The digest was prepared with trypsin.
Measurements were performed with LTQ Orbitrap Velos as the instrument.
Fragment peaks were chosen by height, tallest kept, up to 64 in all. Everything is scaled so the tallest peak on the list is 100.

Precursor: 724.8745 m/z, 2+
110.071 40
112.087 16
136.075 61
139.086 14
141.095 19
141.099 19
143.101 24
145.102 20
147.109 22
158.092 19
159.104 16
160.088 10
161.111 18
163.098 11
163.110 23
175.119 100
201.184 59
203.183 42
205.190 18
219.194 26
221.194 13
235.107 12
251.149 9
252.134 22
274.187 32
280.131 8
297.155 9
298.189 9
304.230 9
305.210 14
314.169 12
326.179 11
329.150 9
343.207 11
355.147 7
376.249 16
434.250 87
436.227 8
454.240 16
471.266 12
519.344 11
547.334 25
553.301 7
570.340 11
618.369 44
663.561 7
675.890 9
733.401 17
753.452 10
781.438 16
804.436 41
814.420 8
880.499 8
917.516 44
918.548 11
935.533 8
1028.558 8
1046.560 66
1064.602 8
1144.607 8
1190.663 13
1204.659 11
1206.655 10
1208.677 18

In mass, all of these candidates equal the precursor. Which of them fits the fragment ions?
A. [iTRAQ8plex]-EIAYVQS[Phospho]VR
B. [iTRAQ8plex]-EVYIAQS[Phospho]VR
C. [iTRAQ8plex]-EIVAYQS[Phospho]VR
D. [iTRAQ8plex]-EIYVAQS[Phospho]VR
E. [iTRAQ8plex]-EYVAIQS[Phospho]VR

[iTRAQ8plex]-EIAYVQS[Phospho]VR, listed as A. How many b and y ions match? 7 for A, 4 for B, 5 for C, 5 for D and 4 for E.

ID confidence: 99%
Labelled peaks: 175.12 y1+ | 274.19 y2+ | 434.25 b1+ | 547.33 b2+ | 618.37 b3+ | 781.44 b4+ | 880.50 b5+ | 158.09 y1-NH3+ | 343.21 y3-H3PO4+ | 471.27 y4-H3PO4+ | 733.40 y6-H3PO4+ | 804.44 y7-H3PO4+ | 917.52 y8-H3PO4+ | 519.34 a2+ | 675.89 precursor-H3PO4++ | 235.11 int AY | 112.09 imm. R-NH3 | 136.08 imm. Y | 305.21 intact tag